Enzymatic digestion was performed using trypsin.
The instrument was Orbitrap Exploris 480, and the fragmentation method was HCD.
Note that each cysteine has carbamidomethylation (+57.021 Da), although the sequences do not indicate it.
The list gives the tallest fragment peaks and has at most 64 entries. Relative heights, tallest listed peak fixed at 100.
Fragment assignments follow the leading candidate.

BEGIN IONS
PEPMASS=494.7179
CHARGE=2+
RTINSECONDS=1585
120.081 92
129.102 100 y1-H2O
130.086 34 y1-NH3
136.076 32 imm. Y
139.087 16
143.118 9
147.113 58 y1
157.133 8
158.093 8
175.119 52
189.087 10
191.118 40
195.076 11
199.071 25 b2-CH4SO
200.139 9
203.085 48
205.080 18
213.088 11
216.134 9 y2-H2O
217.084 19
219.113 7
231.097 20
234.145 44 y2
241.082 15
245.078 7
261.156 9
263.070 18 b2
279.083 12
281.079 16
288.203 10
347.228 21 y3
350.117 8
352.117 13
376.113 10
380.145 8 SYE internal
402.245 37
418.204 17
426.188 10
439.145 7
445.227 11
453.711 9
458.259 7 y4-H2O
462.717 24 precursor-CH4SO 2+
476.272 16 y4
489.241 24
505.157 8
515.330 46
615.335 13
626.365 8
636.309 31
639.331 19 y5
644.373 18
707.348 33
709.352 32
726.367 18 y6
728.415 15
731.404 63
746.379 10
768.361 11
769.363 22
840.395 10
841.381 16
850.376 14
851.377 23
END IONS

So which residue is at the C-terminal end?
It is lysine (K).

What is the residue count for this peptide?
8 residues long.

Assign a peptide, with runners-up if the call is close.
M(ox)DSYELSK
ID confidence: 99%
Probable second peptide in the scan: M(ox)MAFAGADR [z=2] - y1 175.119, b2 279.083, b3 350.117, y4 418.204, y5 489.241, y6 636.309, y7 707.348